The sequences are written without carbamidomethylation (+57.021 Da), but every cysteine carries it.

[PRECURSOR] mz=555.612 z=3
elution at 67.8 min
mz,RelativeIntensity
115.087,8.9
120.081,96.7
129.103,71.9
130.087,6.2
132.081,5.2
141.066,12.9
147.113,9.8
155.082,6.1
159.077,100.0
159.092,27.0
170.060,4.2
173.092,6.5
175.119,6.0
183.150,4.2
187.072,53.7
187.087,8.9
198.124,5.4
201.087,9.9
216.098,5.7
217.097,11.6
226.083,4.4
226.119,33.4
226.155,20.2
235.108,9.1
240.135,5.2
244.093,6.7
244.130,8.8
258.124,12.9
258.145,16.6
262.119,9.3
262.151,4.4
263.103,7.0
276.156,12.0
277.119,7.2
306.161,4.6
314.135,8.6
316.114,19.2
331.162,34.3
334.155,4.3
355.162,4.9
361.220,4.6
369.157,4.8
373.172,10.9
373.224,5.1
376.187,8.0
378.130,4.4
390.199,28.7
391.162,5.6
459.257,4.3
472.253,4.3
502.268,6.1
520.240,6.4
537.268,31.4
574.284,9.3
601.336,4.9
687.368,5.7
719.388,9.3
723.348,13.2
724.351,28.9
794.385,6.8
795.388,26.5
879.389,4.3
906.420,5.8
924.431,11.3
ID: FDDPKFEVIDKPQS, very high
Mods: none
Theoretical neutral mass: 1663.8094 Da
Bond coverage: 7 of 13
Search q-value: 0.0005
From protein: ATP synthase peripheral stalk subunit F6, mitochondrial (Atp5pf, P97450)
Location: 95-108
Species: Mus musculus
Observed mass: 1663.814 Da
Order taken from the database: F1-D2, P4-E7, P12-S14
Fragment assignments: 331.16: y3, 459.26: y4, 574.28: y5, 687.37: y6, 263.10: b2, 378.13: b3, 879.39: b7, 216.10: y2-H2O, 314.14: y3-NH3, 537.27: b9-H2O(2+), 235.11: a2, 373.22: int(PKF), 376.19: int(FEV), 502.27: int(PKFE), 601.34: int(PKFEV), 120.08: imm. F

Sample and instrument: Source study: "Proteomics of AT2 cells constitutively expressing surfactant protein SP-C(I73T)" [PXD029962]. This sample is of Mus musculus origin. Proteomic comparison of isolated lung alveolar type 2 cells from postnatal day 21 mice. Mice carry the surfactant protein C I73T knock-in mutation, with or without AT2-specific Emc3 deletion, and are compared with controls. The aim is to see how Emc3 loss changes the proteome altered by the mutation. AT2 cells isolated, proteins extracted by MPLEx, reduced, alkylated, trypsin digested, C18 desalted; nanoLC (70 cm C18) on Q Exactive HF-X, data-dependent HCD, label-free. Protease: trypsin. Peptide fragmentation: HCD.